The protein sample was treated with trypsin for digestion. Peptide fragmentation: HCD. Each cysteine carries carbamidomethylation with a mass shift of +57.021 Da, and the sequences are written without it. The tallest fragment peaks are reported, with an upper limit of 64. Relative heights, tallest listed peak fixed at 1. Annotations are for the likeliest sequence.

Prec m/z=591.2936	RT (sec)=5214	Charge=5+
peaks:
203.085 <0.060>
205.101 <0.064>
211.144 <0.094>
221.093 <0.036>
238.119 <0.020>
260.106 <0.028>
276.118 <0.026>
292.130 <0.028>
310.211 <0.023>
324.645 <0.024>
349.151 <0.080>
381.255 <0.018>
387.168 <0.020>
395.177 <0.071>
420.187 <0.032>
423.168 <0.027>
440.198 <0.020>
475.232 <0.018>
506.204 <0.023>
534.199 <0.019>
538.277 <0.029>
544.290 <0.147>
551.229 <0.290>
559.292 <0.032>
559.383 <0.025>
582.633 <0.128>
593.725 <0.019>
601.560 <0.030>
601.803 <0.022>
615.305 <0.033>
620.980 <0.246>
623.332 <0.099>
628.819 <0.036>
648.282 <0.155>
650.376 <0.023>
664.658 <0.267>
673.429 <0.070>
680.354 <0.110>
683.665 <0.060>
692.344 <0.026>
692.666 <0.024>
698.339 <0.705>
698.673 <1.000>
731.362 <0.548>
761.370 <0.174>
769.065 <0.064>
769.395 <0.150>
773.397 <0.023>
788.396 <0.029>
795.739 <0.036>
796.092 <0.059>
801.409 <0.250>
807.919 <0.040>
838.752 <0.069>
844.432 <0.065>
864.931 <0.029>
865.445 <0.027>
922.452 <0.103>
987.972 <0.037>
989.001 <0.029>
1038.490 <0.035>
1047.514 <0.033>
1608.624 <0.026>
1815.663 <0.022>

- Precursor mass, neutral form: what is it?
  2951.432 Da, i.e. (m/z − 1.00728) × 5.

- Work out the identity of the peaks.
  - 650.376: y_10++
- 544.290: y_13+++
- 582.633: y_14+++
- 620.980: y_15+++
- 664.658: y_16+++
- 698.339: y_17+++
- 731.362: y_18+++
- 769.065: y_19+++
- 801.409: y_20+++
- 203.085: b_2
- 260.106: b_3
- 423.168: b_4
- 551.229: b_5
- 648.282: b_6
- 761.370: b_7
- 864.931: y_14-NH3++
- 922.452: y_15-NH3++
- 987.972: y_16-NH3++
- 1038.490: y_17-NH3++
- 534.199: b_5-NH3
- 395.177: a_4
- 211.144: internal-PL
- 221.093: internal-GY
- 292.130: internal-YQ
- 310.211: internal-PLV
- 349.151: internal-GYQ
- 698.673: y_17+++ 13C
- 769.395: y_19+++ 13C

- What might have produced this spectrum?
  1. AMGYQPLVTMDDAMERTVQSFRHLR, probability 0.99

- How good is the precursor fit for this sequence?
  Calc. m/z 591.2914, error +3.8 ppm.

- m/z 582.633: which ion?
  The annotation at m/z 582.633 is y_14+++, which stands for the last 14 residues (DAMERTVQSFRHLR), charge 3+.

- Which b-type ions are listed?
  b2, b3, b4, b5, b6 and b7.